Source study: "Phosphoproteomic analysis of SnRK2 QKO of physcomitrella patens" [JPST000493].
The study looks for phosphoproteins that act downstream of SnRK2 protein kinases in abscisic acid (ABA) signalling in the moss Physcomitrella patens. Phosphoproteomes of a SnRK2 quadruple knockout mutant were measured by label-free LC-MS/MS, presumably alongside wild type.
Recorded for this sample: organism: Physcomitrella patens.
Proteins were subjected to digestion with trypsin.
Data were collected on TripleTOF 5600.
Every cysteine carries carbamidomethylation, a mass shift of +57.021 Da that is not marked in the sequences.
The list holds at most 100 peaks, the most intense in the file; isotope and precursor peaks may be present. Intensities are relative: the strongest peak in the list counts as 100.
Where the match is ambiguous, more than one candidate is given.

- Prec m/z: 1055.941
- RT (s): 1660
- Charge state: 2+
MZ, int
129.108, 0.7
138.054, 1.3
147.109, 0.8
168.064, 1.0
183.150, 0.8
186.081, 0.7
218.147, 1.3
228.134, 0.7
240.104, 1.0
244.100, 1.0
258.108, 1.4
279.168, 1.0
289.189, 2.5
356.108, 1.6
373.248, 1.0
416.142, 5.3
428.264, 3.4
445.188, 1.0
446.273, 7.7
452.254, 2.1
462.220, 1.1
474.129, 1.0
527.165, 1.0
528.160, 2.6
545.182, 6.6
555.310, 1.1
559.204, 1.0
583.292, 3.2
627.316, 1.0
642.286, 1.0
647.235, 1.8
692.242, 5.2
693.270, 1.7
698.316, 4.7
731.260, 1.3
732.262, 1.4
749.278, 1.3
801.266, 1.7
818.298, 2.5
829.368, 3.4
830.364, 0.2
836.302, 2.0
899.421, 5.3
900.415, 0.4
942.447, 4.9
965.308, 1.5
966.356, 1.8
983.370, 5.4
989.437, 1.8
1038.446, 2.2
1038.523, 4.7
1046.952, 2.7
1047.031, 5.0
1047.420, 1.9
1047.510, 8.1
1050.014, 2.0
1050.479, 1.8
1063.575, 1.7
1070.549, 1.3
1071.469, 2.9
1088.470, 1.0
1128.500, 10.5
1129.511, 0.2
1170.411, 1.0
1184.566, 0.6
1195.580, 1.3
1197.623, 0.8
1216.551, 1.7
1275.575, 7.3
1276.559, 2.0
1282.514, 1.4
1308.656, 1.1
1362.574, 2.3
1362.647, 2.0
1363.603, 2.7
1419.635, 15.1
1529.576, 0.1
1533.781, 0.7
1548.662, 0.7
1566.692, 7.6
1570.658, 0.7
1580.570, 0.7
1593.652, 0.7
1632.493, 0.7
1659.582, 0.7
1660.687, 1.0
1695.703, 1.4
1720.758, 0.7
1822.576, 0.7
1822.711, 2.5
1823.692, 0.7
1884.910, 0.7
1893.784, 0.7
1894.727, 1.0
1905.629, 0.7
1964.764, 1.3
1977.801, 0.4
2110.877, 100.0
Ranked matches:
#1 DGDQEFGSFGEIMDMYAAK, 99%
Modified residues: none | Monoisotopic mass: 2109.8660 Da | Matched intensity: 69% | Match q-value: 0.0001 | Neutral mass: 2109.867 Da | Order taken from the database: D1-Q4
Fragment assignments:
  218.147 y2
  289.189 y3
  416.142 b4
  452.254 y4
  527.165 b5-H2O
  528.160 b5-NH3
  545.182 b5
  583.292 y5
  692.242 b6
  698.316 y6
  731.260 b7-H2O
  749.278 b7
  818.298 b8-H2O
  829.368 y7
  830.364 y7 isotope
  836.302 b8
  942.447 y8
  966.356 b9-NH3
  983.370 b9
  989.437 y18-H2O^2
  1046.952 parent-H2O^2
  1047.420 parent-NH3^2
  1071.469 y9
  1128.500 y10
  1129.511 y10 isotope
  1275.575 y11
  1282.514 b12
  1419.635 y13
  1548.662 y14-H2O
  1566.692 y14
  1695.703 y15
  1822.711 b16
  1964.764 b18
  1977.801 y18-H2O
  2110.877 parent